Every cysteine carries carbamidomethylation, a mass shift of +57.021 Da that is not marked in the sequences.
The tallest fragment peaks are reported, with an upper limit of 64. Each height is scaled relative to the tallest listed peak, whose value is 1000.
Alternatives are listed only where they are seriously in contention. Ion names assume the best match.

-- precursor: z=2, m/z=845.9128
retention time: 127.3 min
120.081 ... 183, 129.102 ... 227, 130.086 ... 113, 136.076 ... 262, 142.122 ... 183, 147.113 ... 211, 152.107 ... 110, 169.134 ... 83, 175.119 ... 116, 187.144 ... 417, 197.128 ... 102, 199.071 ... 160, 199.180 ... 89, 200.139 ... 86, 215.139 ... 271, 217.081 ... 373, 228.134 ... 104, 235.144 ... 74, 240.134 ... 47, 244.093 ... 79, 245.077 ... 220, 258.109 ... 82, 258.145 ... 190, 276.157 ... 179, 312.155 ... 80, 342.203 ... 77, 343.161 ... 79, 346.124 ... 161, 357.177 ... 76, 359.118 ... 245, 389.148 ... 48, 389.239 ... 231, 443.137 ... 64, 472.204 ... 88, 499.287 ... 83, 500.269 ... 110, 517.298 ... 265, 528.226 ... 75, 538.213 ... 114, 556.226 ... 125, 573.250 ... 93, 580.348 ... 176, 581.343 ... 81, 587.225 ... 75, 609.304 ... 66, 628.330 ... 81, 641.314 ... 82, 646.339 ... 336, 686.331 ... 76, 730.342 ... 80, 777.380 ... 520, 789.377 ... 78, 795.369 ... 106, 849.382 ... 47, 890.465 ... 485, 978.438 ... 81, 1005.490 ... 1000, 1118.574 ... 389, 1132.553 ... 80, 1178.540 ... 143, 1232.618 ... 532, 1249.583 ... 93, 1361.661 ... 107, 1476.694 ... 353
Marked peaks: 129.10: y1-18, 130.09: y1-17, 147.11: y1, 187.14: a2, 197.13: b2-18, 199.07: int. TN[Deamidated]-18, 200.14: int. NL-28, 215.14: b2, 217.08: int. TN[Deamidated], 228.13: int. NL, 244.09: int. EN, 245.08: int. N[Deamidated]E, 258.11: int. EQ, 258.15: y2-18, 276.16: y2, 312.16: b3-18, 342.20: int. LDL, 343.16: int. NLD, 346.12: int. TN[Deamidated]E, 357.18: int. ENL, 359.12: int. N[Deamidated]EN, 389.15: int. MEQ, 389.24: y3, 472.20: int. N[Deamidated]ENL, 499.29: y4-18, 500.27: y4-17, 517.30: y4, 556.23: b5-17, 573.25: b5, 628.33: y5-18, 646.34: y5, 686.33: b6, 777.38: y6, 789.38: y13^2+, 890.47: y7, 1005.49: y8, 1118.57: y9, 1232.62: y10, 1361.66: y11, 1476.69: y12
Hits:
* LTN[Deamidated]ENLDLMEQLEK, confident
Modifications: deamidation on N3 | Chemical formula: C71H119N17O28S | Mass error: -1.2 ppm | Bonds covered: 13 of 13 | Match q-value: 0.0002 | Protein: Unconventional myosin-Va (Myo5a, D3Z4J3) | Residues: 1408-1421 | Residues the ladder does not order: none

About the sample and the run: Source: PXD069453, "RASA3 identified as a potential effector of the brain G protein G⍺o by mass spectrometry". The sample analysed here came from Mus musculus. Sample conditions: material: whole brain lysate immunoprecipitate; treatment: control IgG IP; extract: gel plug in-gel tryptic digest. Proteins were cut into peptides with trypsin. Which instrument and fragmentation? Q Exactive Plus and HCD.